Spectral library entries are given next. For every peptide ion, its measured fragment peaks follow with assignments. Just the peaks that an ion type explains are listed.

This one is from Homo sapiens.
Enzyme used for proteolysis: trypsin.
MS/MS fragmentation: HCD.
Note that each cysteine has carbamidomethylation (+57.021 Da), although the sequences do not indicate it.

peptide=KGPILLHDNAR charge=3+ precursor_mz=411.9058
612.282,10000 [y(5)]; 475.227,9067 [y(4)];
725.370,5864 [y(6)]; 360.198,5640 [y(3)];
306.645,5620 [y(5)^2]; 175.119,5225 [y(1)];
838.453,4685 [y(7)]; 110.072,4443 [Imm-H];
183.149,3386 [int PI-28]; 268.164,3379 [int GPI];
155.081,3176 [int GP]; 381.250,2146 [int GPIL];
127.087,2122 [int GP-28]; 406.230,1973 [precursor-17^3];
951.531,1781 [y(8)]; 211.144,1636 [int PI];
524.794,1262 [y(9)^2]; 324.228,960 [int PIL];
419.730,916 [y(7)^2]; 509.341,792 [b(5)];
253.093,773 [int HD]; 363.186,743 [y(6)^2];
169.097,688 [b(2)-17]; 553.310,649 [y(10)^2];
605.398,522 [b(6)-17]
Confidence in the match: near certain, 99%